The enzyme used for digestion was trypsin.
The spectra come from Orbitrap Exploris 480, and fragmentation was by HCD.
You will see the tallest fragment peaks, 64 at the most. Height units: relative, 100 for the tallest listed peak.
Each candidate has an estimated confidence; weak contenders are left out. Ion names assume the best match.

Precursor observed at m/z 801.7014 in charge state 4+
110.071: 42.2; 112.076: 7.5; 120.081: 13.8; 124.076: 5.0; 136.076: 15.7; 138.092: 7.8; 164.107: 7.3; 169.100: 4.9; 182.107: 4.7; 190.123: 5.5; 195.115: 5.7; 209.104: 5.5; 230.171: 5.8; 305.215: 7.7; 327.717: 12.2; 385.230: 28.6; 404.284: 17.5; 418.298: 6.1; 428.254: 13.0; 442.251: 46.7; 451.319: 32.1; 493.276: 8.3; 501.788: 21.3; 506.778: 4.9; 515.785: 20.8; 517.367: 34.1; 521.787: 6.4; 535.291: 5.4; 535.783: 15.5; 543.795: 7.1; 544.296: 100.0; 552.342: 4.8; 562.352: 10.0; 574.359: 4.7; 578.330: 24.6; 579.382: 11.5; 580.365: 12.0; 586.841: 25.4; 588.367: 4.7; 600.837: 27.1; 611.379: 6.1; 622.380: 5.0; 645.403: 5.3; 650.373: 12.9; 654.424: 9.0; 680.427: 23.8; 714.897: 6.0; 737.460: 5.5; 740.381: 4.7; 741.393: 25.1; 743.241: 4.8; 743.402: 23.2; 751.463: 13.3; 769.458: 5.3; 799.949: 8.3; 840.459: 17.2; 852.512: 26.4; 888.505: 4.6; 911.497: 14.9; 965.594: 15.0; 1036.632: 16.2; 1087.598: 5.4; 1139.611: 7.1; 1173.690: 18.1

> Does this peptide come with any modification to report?
Yes. Modification list: a TMTpro tag on the N-terminus and a TMTpro tag on K24.

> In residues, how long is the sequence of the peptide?
24 residues.

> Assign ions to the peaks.
451.32 = y1; 579.38 = y2; 680.43 = y3; 751.46 = y4; 852.51 = y5; 965.59 = y6; 1036.63 = y7; 1173.69 = y8; 888.51 = y14(2+); 404.28 = b1; 517.37 = b2; 654.42 = b3; 327.72 = b3(2+); 769.46 = b4; 385.23 = b4(2+); 442.25 = b5(2+); 515.79 = b6(2+); 544.30 = b7(2+); 600.84 = b8(2+); 650.37 = b9(2+); 714.90 = b10(2+); 743.40 = b11(2+); 799.95 = b12(2+); 562.35 = y2-NH3; 506.78 = b6-H2O(2+); 535.29 = b7-H2O(2+); 535.78 = b7-NH3(2+); 209.10 = internal HA; 110.07 = Imm-H; 120.08 = Imm-F; 305.22 = cleaved tag

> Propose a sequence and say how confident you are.
(+304.21)-VIHDNFGIVEGLMTTVHAITATQK(+304.21) (99%)

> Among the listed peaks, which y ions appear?
y1, y2, y3, y4, y5, y6, y7, y8 and y14.

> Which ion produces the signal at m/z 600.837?
What appears at m/z 600.837 is b8(2+), namely the first 8 residues (VIHDNFGI), charge 2+.